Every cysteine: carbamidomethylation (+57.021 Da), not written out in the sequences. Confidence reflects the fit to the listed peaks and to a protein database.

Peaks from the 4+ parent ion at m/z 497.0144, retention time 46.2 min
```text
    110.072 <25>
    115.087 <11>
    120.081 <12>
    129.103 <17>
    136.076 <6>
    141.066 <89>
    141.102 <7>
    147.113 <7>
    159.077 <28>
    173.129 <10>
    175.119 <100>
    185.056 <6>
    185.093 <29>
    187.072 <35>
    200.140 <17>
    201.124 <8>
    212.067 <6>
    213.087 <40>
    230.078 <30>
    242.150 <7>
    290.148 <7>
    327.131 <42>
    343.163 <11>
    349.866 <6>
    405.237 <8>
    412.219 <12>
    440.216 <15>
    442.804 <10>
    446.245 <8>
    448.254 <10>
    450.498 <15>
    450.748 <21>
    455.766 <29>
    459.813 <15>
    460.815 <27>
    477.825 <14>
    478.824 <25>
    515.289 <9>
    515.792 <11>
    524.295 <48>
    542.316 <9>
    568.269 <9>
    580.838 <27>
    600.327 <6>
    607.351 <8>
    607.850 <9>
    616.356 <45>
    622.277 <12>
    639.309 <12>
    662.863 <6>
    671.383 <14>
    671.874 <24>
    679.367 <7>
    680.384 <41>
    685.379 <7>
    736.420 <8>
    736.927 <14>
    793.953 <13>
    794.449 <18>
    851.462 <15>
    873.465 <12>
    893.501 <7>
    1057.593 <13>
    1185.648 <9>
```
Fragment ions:
175.119	y1 +R
290.148	y2 +D
446.245	y3 +R
405.237	y6^2 +LHL
455.766	y7^2 +T
524.295	y8^2 +H
349.866	y8^3
580.838	y9^2 +L
616.356	y10^2 +A
680.384	y11^2 +Q
736.927	y12^2 +L
793.953	y13^2 +N
851.462	y14^2 +D
600.327	y15^3 +P
450.498	y15^4
187.072	b2 +AD
679.367	y5-NH3
893.501	y7-NH3
515.289	y8-H2O^2
607.351	y10-H2O^2
671.383	y11-H2O^2
671.874	y11-NH3^2
159.077	a2
185.093	DP-CO internal
213.087	DP internal
230.078	DN internal
242.150	LQ internal
327.131	PDN internal
343.163	DNL internal
440.216	PDNL internal
639.309	PDNLQA internal
110.072	Imm-H
450.748	y15^4 isotope
515.792	y8-H2O^2 isotope
607.850	y10-H2O^2 isotope
794.449	y13^2 isotope
Best match: ADPDNLQALHTLHLRDR
Match confidence: 99%
Calculated mass: 1984.0239 Da; Precursor error: +2.3 ppm; Intensity explained: 66%; Cleavages seen: 13 of 16; Protein: Calpain-5 (CAPN5, O15484); Taxon: Homo sapiens; Stretches of unproven order: A1-D2, L12-L14

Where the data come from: The sample derives from Homo sapiens. The proteins underwent trypsin digestion. Fragmentation method: HCD.